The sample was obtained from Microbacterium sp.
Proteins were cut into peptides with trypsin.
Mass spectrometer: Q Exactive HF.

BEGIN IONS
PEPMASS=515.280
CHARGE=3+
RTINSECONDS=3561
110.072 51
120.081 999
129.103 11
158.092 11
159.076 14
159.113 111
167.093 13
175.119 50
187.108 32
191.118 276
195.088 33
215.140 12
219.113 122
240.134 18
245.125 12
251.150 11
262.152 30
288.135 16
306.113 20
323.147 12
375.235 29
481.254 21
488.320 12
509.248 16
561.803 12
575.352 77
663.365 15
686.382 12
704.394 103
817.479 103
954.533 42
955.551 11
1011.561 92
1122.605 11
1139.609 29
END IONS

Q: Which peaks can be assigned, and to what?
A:
Imm-H	110.07
Imm-F	120.08
y1-NH3	158.09
int. AS	159.08
int. SV-CO	159.11
int. GH-CO	167.09
y1	175.12
int. SV	187.11
a2	191.12
int. GH	195.09
b2	219.11
y2-NH3	245.13
int. HL	251.15
y2	262.15
b3-H2O	288.14
int. QGH	323.15
y3	375.24
y4	488.32
y10-NH3 2+	561.80
y5	575.35
y12 2+	663.37
y6-H2O	686.38
y6	704.39
y7	817.48
y8	954.53
y9	1011.56
y10	1139.61

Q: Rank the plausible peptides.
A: FASVQGHLESILSR
ID confidence: 99%
Competing matches: none

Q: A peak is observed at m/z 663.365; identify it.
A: m/z 663.365 represents y12 2+, namely the last 12 residues (SVQGHLESILSR), charge 2+.

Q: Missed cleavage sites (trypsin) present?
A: None present.